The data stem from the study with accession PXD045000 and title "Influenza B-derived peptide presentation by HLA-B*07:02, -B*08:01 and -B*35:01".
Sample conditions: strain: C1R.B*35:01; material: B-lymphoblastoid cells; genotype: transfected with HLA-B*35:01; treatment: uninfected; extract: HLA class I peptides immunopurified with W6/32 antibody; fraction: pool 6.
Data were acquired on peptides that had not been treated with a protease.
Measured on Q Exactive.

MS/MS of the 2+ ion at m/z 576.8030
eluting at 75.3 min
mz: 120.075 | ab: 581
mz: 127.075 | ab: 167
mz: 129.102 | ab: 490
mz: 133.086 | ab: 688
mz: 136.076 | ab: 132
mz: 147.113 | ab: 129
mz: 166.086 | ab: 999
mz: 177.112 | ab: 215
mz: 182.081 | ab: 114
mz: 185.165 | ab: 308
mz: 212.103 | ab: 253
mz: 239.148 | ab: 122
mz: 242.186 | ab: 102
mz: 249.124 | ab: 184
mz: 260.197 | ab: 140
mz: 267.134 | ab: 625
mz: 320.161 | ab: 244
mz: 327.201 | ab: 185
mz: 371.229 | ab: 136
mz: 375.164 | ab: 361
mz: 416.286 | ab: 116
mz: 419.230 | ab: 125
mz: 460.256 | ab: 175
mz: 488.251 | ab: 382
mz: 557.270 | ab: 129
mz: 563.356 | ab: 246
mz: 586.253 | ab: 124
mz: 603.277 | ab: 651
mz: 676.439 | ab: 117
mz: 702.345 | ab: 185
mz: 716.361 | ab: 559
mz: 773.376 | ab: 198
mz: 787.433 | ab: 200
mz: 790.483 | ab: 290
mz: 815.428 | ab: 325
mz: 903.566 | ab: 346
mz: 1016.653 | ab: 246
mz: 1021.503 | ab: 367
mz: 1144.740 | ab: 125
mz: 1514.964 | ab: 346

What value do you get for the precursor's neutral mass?
1151.591 Da, found by subtracting 1.00728 from the m/z and multiplying the difference by 2.

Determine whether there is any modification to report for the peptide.
No, none to report.

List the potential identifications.
LPNYLDVATF
How sure: strong, 95%

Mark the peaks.
Imm-Y = 136.076, y1 = 166.086, y2-H2O = 249.124, y2 = 267.134, y3-H2O = 320.161, int. PNY = 375.164, y4-H2O = 419.230, a4 = 460.256, b4 = 488.251, int. PNYLD = 603.277, int. PNYLDV = 702.345, b6 = 716.361, a7 = 787.433, b7 = 815.428, y9-H2O = 1021.503

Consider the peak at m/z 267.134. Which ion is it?
Identity of m/z 267.134: y2 - the last 2 residues (TF), charge 1+.

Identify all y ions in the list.
y1 and y2.